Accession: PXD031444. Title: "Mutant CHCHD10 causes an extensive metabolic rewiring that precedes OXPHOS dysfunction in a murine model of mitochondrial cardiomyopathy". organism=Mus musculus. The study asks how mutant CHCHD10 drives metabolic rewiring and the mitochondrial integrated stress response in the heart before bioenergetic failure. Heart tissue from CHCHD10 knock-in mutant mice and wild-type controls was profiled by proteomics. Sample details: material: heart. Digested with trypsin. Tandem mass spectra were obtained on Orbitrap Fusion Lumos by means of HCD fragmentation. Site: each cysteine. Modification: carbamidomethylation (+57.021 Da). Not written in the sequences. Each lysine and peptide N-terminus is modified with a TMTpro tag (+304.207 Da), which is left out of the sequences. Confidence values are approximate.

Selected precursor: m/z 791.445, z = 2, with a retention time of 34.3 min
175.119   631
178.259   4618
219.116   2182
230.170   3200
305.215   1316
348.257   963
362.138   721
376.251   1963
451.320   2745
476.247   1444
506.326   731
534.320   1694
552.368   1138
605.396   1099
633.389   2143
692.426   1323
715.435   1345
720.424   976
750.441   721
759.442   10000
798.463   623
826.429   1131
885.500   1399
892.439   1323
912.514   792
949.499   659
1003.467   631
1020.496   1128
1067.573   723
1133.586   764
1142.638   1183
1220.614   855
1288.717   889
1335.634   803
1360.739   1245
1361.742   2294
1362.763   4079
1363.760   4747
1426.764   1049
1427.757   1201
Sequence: AGTVSM(+15.99)YTK
Certainty: near certain, 99%
Monoisotopic mass: 1580.8729 Da | Explained intensity: 47% | Bond coverage: 7 of 8 | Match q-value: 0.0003 | Source protein: NAD(P) transhydrogenase, mitochondrial (Nnt, Q61941) | Organism: Mus musculus | Neutral mass: 1580.875 Da | Order not fixed by the main ion series: G2-T3
Marked peaks: {"y1": 451.320, "y2": 552.368, "y3": 715.435, "y5": 949.499, "b1": 376.251, "b3": 534.320, "b4": 633.389, "b5": 720.424, "y4-CH4SO": 798.463, "y5-CH4SO": 885.500, "y8-CH4SO": 1142.638, "b8-CH4SO": 1067.573, "a1": 348.257, "a3": 506.326, "a4": 605.396, "a5": 692.426, "parent-CH4SO(2+)": 759.442, "intact tag": 305.215}